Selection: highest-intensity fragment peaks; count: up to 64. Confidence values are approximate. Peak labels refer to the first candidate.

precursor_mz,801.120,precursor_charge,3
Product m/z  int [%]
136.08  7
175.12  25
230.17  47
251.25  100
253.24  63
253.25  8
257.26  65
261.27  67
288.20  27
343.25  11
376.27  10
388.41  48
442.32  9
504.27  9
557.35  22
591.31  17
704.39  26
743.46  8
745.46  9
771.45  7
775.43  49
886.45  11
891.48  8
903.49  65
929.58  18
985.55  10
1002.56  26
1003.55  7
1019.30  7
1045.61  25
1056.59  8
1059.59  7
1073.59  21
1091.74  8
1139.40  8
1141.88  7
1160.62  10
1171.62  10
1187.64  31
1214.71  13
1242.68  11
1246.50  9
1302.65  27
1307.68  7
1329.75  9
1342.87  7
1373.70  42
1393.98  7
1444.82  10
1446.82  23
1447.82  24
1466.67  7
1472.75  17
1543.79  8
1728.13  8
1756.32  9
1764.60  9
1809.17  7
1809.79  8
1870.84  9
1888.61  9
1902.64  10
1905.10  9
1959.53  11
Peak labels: 175.12 [y1] | 230.17 [whole tag] | 288.20 [y2] | 504.27 [y4] | 591.31 [y5] | 704.39 [y6] | 775.43 [y7] | 886.45 [y8-NH3] | 903.49 [y8] | 929.58 [b4] | 985.55 [y9-NH3] | 1002.56 [y9] | 1056.59 [y10-NH3] | 1073.59 [y10] | 1187.64 [y11] | 1214.71 [b7] | 1302.65 [y12] | 1373.70 [y13] | 1472.75 [y14]
Putative peptide: (+229.16)-EK(+229.16)NVVADNAVQALSSELR (99%)
Theoretical neutral mass: 2400.3378 Da
Share of listed intensity explained: 40%
Bonds covered: 13 of 17
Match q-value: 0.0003
Precursor neutral mass: 2400.338 Da

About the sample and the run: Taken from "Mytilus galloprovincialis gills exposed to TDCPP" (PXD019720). The material is from Mytilus galloprovincialis. Protein digestion was performed with trypsin. Spectrometer: LTQ Orbitrap Elite.